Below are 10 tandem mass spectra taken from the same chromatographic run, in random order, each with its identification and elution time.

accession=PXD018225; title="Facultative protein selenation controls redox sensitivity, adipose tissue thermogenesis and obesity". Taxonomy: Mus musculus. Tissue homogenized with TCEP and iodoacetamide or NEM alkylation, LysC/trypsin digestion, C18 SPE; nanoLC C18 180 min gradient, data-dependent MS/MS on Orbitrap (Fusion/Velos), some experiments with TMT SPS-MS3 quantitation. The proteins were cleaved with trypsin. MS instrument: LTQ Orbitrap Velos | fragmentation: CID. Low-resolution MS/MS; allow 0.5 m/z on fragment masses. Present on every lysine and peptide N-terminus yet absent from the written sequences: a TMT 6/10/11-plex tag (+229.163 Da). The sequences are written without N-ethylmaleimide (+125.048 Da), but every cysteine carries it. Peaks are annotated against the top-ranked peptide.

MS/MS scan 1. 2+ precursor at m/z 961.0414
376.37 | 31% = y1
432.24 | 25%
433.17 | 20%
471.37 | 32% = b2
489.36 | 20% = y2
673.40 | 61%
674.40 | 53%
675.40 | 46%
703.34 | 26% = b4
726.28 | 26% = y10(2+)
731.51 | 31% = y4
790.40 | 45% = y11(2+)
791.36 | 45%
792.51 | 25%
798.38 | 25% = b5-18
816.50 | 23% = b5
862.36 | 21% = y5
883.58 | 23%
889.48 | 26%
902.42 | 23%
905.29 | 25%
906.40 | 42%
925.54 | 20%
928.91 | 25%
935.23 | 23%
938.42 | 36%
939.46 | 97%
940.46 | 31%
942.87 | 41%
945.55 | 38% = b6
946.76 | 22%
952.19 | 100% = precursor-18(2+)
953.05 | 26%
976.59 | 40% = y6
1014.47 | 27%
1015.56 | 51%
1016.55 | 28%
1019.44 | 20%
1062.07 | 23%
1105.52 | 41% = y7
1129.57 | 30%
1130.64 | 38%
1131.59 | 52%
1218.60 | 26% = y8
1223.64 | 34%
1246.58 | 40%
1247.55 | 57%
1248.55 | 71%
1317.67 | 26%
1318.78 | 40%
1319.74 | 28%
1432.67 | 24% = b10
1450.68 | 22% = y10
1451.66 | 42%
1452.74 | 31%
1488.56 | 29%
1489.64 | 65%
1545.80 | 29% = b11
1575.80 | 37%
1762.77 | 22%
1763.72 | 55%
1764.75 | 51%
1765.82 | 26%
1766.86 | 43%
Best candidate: LQMTIENMNQLK
Conf.: 99%
Recorded at 70.6 min

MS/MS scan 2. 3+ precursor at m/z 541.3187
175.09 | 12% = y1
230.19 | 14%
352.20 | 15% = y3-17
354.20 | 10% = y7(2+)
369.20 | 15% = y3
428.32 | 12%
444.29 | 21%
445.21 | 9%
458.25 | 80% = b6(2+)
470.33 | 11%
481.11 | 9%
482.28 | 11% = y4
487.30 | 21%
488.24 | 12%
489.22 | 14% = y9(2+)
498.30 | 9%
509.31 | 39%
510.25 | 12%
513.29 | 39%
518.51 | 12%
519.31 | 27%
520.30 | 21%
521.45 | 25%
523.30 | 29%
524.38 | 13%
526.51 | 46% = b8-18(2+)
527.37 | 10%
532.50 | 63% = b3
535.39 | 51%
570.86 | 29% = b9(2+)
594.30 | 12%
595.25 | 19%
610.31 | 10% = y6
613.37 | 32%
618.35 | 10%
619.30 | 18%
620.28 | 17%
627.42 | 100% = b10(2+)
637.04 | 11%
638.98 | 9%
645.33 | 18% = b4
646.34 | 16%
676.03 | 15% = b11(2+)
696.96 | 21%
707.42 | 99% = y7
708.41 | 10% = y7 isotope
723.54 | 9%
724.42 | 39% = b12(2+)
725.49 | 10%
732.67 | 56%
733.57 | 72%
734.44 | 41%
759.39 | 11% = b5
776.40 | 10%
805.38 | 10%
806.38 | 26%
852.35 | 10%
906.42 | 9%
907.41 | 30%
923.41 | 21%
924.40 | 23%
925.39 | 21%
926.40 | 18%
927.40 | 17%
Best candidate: TNSLNRPGALPPR
Conf.: 99%
Recorded at 15.9 min

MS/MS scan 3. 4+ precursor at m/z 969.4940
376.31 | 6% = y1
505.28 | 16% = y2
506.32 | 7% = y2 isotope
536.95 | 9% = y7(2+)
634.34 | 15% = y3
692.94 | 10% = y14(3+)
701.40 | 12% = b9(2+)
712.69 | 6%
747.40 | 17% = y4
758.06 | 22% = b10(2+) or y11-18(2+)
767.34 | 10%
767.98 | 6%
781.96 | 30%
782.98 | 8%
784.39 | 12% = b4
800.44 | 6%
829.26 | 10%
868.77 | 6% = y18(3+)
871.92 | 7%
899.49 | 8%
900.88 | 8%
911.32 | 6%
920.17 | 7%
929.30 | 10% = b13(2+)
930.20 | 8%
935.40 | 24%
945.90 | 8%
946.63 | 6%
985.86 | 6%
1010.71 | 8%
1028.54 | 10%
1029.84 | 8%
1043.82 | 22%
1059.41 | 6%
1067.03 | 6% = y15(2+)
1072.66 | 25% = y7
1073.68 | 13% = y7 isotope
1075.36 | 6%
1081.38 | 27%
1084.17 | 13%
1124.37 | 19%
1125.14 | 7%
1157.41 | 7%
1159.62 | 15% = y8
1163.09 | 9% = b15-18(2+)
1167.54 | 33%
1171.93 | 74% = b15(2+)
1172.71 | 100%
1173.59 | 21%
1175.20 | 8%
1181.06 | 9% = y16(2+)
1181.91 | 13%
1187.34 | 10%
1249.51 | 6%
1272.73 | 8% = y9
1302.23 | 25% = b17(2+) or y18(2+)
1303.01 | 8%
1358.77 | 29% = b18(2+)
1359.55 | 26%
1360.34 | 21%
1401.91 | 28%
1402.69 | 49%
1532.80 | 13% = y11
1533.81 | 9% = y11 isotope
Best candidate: DIYYNNMEEICGGEKPYLSPDILEEK
Conf.: 99%
Recorded at 115.2 min

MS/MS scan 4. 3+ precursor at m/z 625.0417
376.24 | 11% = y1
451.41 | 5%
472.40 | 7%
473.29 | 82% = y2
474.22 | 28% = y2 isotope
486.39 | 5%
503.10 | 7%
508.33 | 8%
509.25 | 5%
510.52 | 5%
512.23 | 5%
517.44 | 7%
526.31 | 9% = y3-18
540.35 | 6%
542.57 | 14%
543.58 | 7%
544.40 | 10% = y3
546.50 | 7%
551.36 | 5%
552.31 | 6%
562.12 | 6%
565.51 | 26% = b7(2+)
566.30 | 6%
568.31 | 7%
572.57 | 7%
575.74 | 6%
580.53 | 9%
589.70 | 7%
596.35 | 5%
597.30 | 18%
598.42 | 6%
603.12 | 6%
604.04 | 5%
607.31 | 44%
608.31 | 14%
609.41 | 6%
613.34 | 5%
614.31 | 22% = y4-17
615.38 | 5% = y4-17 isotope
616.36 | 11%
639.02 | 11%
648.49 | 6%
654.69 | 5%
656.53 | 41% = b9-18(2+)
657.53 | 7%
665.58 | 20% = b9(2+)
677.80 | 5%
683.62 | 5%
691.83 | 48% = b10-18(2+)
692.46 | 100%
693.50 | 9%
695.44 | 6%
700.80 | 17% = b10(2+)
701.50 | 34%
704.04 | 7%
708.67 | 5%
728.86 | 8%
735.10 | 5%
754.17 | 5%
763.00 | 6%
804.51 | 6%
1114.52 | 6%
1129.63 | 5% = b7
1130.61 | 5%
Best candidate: IGLIQFCLSAPK
Conf.: 99%
Recorded at 130.7 min

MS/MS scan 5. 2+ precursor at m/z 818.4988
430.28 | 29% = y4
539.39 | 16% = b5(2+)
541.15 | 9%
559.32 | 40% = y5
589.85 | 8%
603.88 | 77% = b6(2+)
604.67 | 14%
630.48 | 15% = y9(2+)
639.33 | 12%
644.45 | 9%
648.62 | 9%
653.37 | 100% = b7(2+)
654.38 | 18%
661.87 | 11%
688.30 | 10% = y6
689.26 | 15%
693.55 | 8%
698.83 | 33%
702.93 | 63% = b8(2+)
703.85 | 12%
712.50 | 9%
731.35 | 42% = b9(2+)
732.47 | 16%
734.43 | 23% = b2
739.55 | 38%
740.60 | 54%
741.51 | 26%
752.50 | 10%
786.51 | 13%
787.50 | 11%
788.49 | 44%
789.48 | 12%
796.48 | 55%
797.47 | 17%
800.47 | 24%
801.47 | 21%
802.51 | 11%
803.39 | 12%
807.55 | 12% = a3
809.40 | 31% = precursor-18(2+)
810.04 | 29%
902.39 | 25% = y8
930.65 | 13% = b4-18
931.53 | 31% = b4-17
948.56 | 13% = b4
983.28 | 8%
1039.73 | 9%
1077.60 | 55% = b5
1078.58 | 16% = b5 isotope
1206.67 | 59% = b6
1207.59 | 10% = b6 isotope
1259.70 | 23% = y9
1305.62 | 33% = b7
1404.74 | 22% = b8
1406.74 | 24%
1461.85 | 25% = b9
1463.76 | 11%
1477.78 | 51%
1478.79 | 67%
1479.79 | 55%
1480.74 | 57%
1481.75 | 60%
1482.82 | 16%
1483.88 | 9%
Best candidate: FKTIEEVVGR
Conf.: 99%
Recorded at 44.6 min

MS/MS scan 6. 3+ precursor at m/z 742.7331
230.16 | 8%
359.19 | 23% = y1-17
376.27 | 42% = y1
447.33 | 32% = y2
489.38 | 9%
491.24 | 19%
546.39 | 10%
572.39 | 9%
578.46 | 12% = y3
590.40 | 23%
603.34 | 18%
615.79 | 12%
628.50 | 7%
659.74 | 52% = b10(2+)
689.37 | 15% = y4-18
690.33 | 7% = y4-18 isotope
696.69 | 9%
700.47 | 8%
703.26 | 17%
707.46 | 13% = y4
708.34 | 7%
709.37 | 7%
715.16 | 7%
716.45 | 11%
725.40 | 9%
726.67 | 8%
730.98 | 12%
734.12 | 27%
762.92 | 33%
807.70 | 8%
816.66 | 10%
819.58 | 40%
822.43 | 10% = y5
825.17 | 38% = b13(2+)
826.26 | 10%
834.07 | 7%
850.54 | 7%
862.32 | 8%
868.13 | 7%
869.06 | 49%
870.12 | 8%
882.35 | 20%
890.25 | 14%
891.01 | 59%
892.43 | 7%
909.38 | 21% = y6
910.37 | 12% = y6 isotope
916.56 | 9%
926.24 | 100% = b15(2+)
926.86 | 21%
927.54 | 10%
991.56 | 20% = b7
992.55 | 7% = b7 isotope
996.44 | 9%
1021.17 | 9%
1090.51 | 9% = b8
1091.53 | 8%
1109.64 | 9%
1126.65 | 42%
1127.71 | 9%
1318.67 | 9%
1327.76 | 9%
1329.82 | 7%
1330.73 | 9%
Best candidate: YSIDPSVVNISDEMAK
Conf.: 99%
Recorded at 80.7 min

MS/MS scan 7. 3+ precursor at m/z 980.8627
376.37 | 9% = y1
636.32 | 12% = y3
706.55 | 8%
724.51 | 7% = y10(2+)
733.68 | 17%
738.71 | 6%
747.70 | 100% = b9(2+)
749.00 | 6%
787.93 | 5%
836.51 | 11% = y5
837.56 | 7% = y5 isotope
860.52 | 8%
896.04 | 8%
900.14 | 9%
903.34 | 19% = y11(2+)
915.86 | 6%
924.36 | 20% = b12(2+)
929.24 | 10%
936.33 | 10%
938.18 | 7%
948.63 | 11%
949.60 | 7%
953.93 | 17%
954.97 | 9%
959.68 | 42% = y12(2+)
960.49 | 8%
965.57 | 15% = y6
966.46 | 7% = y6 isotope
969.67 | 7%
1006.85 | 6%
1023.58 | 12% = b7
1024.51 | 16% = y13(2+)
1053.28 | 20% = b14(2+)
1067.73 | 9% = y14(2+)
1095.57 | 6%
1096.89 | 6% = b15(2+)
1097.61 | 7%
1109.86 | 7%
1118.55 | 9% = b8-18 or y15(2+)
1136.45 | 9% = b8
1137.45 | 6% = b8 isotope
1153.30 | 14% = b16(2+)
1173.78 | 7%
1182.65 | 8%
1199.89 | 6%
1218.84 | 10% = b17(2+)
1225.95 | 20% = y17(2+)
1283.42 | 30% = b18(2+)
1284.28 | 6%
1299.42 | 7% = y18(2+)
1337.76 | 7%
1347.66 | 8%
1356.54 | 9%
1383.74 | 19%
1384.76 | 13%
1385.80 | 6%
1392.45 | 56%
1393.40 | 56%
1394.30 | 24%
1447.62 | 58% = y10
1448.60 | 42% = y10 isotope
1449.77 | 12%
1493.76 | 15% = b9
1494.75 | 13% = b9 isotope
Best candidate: NFSQTSELKPQQEESIMEK
Conf.: 99%
Recorded at 44.0 min

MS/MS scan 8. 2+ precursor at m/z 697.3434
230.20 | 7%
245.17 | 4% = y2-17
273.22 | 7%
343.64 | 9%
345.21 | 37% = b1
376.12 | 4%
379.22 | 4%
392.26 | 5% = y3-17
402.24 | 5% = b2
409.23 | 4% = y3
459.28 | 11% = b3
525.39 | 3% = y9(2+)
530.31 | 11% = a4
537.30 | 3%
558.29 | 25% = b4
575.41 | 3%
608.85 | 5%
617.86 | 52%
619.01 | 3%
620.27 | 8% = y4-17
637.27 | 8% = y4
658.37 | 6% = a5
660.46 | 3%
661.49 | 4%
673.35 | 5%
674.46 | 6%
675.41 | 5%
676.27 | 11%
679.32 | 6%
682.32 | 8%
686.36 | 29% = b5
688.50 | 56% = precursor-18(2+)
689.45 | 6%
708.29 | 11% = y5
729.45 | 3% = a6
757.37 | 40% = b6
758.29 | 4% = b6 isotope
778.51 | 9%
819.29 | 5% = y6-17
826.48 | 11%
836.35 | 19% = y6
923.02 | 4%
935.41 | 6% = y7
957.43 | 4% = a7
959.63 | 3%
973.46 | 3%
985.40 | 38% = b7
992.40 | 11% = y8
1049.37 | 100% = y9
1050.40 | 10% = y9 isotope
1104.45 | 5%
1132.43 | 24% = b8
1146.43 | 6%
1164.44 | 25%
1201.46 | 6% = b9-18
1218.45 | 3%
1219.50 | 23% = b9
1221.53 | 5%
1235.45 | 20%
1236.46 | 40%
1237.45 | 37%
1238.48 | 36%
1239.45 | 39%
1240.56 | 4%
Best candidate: DGGVQACFSR
Conf.: 99%
Recorded at 26.5 min

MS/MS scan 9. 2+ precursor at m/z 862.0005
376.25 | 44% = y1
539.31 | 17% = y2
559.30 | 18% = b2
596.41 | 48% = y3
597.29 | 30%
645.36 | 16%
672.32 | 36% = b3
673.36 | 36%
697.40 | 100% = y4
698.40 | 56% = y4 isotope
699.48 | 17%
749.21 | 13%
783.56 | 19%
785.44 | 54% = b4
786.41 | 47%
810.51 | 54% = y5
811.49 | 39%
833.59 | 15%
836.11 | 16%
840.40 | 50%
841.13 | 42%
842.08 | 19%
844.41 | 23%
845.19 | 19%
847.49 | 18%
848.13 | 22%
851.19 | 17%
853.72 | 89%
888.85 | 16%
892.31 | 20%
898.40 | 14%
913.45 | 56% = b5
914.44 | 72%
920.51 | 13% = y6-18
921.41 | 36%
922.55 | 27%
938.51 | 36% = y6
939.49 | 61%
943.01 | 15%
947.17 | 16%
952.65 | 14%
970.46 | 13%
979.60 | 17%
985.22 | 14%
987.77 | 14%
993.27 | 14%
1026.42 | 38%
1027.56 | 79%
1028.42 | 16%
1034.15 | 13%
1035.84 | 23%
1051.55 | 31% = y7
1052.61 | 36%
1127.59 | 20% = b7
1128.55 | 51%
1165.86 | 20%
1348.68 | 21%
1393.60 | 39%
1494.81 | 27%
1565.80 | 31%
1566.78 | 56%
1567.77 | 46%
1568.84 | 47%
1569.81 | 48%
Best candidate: TCLLQITGYK
Conf.: 99%
Recorded at 83.2 min

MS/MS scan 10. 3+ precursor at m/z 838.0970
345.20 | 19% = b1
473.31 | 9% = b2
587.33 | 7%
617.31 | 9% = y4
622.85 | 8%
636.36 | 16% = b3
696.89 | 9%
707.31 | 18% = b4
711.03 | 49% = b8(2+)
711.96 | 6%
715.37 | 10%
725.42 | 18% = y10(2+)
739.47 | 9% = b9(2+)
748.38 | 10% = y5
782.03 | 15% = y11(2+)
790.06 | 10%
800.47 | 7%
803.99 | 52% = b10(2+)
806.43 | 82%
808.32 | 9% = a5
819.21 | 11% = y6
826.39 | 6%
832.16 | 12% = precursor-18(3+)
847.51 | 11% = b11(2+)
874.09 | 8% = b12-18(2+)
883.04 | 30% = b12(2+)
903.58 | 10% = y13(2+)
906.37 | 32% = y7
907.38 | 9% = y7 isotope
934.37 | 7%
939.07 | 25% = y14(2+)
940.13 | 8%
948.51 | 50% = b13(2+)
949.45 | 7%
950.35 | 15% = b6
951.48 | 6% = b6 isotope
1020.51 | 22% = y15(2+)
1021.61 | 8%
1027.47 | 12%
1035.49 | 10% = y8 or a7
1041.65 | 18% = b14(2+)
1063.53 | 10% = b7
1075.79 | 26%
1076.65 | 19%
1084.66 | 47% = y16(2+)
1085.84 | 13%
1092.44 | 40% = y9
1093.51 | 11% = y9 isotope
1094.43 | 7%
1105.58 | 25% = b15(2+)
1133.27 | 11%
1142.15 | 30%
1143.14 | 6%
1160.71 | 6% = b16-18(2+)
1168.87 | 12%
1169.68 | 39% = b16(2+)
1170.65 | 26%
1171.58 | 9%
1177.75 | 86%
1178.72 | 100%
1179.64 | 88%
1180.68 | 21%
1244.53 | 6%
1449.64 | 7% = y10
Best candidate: DQYAENLKGESAMWQQR
Conf.: 99%
Recorded at 35.4 min